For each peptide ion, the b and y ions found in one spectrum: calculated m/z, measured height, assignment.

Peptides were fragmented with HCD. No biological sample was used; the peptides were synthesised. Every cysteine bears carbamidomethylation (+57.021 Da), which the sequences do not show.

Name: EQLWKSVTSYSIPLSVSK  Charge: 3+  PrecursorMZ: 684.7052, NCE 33
147.113,"30" y1
234.145,"90" y2
258.108,"110" b2
315.695,"160" y6++
333.213,"40" y3
371.193,"50" b3
420.245,"160" y4
533.329,"50" y5
557.272,"30" b4
630.382,"999" y6
684.374,"40" y13++
685.367,"70" b5
743.466,"90" y7
748.422,"20" y14++
772.399,"20" b6
830.498,"180" y8
841.462,"20" y15++
871.467,"20" b7
972.515,"20" b8
993.562,"40" y9
1059.547,"20" b9
1080.594,"40" y10
1181.641,"30" y11
1367.742,"10" y13

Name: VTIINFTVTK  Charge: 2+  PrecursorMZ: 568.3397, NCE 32
147.113,"100" y1
201.123,"799" b2
248.160,"160" y2
314.207,"50" b3
347.229,"90" y3
411.740,"10" y7++
448.277,"160" y4
595.345,"180" y5
688.403,"10" b6
709.388,"739" y6
822.472,"999" y7
935.556,"659" y8
1036.604,"260" y9

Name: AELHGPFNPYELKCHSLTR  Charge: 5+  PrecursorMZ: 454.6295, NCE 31
175.119,"240" y1
201.087,"220" b2
226.119,"60" b4++
276.167,"210" y2
307.174,"110" y5++
338.855,"50" y8+++
376.690,"20" b7++
387.190,"250" y6++
389.251,"270" y3
433.711,"100" b8++
436.224,"50" y10+++
451.230,"589" b4
468.575,"659" y11+++
476.283,"689" y4
482.238,"60" b9++
507.779,"539" y8++
572.301,"609" y9++
605.304,"30" b6
613.342,"639" y5
652.656,"20" y16+++
653.832,"799" y10++
702.359,"739" y11++
752.373,"160" b7
759.380,"60" y12++
773.372,"999" y6
866.416,"200" b8
901.467,"310" y7
1014.551,"120" y8
1143.594,"80" y9

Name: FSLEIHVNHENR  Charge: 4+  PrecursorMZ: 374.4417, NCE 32
175.119,"230" y1
235.108,"50" b2
278.135,"130" y4++
289.162,"490" y2
302.483,"80" y7+++
335.157,"80" y5++
340.177,"50" y8+++
384.691,"110" y6++
418.204,"300" y3
420.886,"20" y10+++
453.220,"999" y7++
509.762,"210" y8++
555.263,"310" y4
574.284,"180" y9++
630.826,"30" y10++
669.306,"959" y5
768.375,"839" y6
905.434,"190" y7

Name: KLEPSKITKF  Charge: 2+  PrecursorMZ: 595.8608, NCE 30
166.086,"127" y1
242.186,"267" b2
294.181,"253" y2
371.229,"549" b3
395.229,"169" y3
410.750,"84" y7++
449.274,"56" b8++
513.321,"999" b9++
555.314,"113" b5
683.409,"56" b6
796.493,"197" b7
820.493,"929" y7
897.540,"352" b8
949.535,"479" y8
1062.619,"324" y9

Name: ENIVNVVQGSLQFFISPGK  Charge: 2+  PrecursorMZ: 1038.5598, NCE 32
147.113,"120" y1
244.093,"999" b2
301.187,"809" y3
357.177,"639" b3
388.219,"939" y4
456.245,"170" b4
501.303,"250" y5
570.288,"260" b5
648.372,"290" y6
669.357,"240" b6
768.425,"130" b7
795.440,"270" y7
923.499,"130" y8
1036.583,"160" y9
1123.615,"130" y10
1180.636,"460" y11
1308.695,"250" y12
1407.763,"529" y13
1506.832,"150" y14
1620.874,"240" y15

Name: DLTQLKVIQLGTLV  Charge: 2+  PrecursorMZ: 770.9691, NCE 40
118.086,"60" y1
229.118,"999" b2
231.170,"939" y2
330.166,"440" b3
332.218,"40" y3
389.239,"30" y4
399.740,"20" b7++
456.282,"80" b8++
458.225,"609" b4
502.324,"20" y5
520.311,"80" b9++
571.309,"769" b5
576.853,"30" b10++
630.382,"20" y6
699.404,"160" b6
798.472,"949" b7
911.556,"509" b8
1039.615,"320" b9
1152.699,"40" b10
1209.720,"20" b11
1310.768,"20" b12

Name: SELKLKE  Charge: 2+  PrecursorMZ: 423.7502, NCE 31
148.060,"549" y1
217.082,"999" b2
276.155,"529" y2
315.713,"220" y5++
330.166,"120" b3
389.239,"490" y3
458.261,"180" b4
517.334,"549" y4
571.345,"200" b5
630.419,"989" y5
759.461,"110" y6

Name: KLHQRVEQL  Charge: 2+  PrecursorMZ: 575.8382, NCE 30
242.186,"85" b2
260.160,"64" y2
379.245,"85" b3
446.262,"170" b7++
455.249,"999" y7++
510.291,"383" b8++
511.791,"213" y8++
644.373,"106" y5
663.405,"42" b5
762.473,"64" b6
772.431,"340" y6
891.516,"170" b7
909.490,"531" y7
1022.574,"213" y8

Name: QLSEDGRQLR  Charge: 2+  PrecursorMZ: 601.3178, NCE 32
175.119,"679" y1
242.150,"270" b2
315.196,"999" y5++
372.709,"180" y6++
480.746,"50" y8++
537.289,"90" y9++
573.251,"120" b5
629.384,"480" y5
786.374,"60" b7
960.486,"100" y8
1027.517,"170" b9

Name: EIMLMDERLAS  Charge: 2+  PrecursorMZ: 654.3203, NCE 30
106.050,"40" y1
177.087,"50" y2
243.134,"729" b2
374.174,"380" b3
411.195,"10" y7++
446.272,"90" y4
467.737,"30" y8++
487.258,"70" b4
509.738,"30" b8++
533.257,"30" y9++
575.315,"430" y5
690.342,"559" y6
821.382,"999" y7
934.466,"569" y8
1018.470,"30" b8
1065.507,"549" y9
1131.554,"20" b9